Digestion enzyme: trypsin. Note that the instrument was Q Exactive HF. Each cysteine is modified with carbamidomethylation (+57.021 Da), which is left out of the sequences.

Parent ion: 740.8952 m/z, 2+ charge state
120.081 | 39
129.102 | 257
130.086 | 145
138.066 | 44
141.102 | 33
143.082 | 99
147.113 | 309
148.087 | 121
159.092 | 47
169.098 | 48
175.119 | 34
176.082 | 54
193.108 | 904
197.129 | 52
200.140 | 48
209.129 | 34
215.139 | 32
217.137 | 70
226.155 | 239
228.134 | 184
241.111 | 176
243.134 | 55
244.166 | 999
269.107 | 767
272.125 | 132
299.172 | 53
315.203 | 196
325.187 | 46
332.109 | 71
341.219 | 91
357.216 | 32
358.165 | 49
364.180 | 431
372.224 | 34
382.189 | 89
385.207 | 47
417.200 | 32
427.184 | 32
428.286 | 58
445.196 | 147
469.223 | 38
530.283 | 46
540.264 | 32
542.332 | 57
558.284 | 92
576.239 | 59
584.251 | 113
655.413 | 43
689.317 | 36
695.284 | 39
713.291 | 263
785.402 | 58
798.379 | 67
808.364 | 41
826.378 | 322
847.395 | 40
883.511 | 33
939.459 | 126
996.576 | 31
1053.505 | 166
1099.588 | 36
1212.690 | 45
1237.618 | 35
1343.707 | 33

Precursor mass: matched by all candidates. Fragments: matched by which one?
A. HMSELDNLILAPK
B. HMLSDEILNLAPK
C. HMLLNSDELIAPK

Option B: HMLSDEILNLAPK.

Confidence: 0.99
Peak annotations: y1-H2O (129.102) | y1-NH3 (130.086) | internal-AP-CO (141.102) | y1 (147.113) | internal-AP (169.098) | internal-LN-CO (200.140) | internal-EI-CO (215.139) | y2-H2O (226.155) | internal-LN (228.134) | a2 (241.111) | internal-EI (243.134) | y2 (244.166) | b2 (269.107) | internal-NLA (299.172) | y3 (315.203) | internal-SDE (332.109) | internal-ILN (341.219) | b3-H2O (364.180) | b3 (382.189) | y4 (428.286) | internal-LSDE (445.196) | b4 (469.223) | y5 (542.332) | b5 (584.251) | y6 (655.413) | b6-H2O (695.284) | b6 (713.291) | a7 (798.379) | b7-H2O (808.364) | b7 (826.378) | b8 (939.459) | b9 (1053.505) | y10 (1099.588) | y11 (1212.690) | b11 (1237.618) | y12 (1343.707)